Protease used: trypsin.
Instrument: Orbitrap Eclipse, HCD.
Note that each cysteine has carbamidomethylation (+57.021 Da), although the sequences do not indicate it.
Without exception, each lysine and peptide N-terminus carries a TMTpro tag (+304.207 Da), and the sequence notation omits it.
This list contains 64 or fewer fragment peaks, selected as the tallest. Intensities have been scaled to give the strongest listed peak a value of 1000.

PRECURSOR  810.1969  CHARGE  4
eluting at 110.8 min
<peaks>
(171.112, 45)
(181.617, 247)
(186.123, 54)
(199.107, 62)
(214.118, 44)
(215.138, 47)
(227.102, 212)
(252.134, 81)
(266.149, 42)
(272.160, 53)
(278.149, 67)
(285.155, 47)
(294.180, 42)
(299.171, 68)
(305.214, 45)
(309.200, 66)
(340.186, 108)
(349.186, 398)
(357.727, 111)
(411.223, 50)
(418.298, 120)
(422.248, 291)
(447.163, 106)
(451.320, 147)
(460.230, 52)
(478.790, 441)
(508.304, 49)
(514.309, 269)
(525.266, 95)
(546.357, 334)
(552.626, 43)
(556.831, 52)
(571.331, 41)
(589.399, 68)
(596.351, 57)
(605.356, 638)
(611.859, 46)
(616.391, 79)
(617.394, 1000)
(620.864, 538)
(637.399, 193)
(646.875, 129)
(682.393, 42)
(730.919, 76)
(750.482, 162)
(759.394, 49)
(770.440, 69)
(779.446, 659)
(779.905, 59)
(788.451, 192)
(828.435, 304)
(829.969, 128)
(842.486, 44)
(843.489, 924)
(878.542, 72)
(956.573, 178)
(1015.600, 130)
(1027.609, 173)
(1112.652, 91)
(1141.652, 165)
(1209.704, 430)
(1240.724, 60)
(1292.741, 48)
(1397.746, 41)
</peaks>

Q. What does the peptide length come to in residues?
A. Peptide length = 24 residues.

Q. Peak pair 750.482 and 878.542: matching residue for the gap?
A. Difference 128.060, in line with glutamine (Q) (residue mass 128.059).

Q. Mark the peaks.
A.
| m/z | ion |
|---|---|
| 451.32 | y1+ |
| 637.40 | y2+ |
| 750.48 | y3+ |
| 878.54 | y4+ |
| 1015.60 | y5+ |
| 508.30 | y5++ |
| 1112.65 | y6+ |
| 556.83 | y6++ |
| 1209.70 | y7+ |
| 605.36 | y7++ |
| 779.91 | y10++ |
| 828.44 | y11++ |
| 552.63 | y11+++ |
| 418.30 | b1+ |
| 546.36 | b2+ |
| 617.39 | b3+ |
| 843.49 | b5+ |
| 956.57 | b6+ |
| 1027.61 | b7+ |
| 1141.65 | b8+ |
| 1240.72 | b9+ |
| 1292.74 | y8-H3PO4+ |
| 646.88 | y8-H3PO4++ |
| 682.39 | y9-H3PO4++ |
| 730.92 | y10-H3PO4++ |
| 779.45 | y11-H3PO4++ |
| 829.97 | y12-H3PO4++ |
| 589.40 | a3+ |
| 171.11 | int. VA |
| 186.12 | int. NV-CO |
| 199.11 | int. TP |
| 214.12 | int. NV |
| 215.14 | int. LT |
| 227.10 | int. PE |
| 266.15 | int. PPA |
| 272.16 | int. GLT |
| 285.16 | int. ANV |
| 299.17 | int. LAN |
| 340.19 | int. PEL |
| 411.22 | int. APEL |
| 447.16 | int. PPAT[+79.9663] |
| 460.23 | int. PPHQ |
| 525.27 | int. PELAN |
| 759.39 | int. PPHQLW |
| 305.21 | intact tag |

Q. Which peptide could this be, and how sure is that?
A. LQAPELANVAGLTPPAT[+79.9663]PPHQLWK
Certainty: 0.99

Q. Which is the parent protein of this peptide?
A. Peroxisome proliferator-activated receptor gamma coactivator-related protein 1 (PPRC1, Q5VV67), residues 1217 to 1240.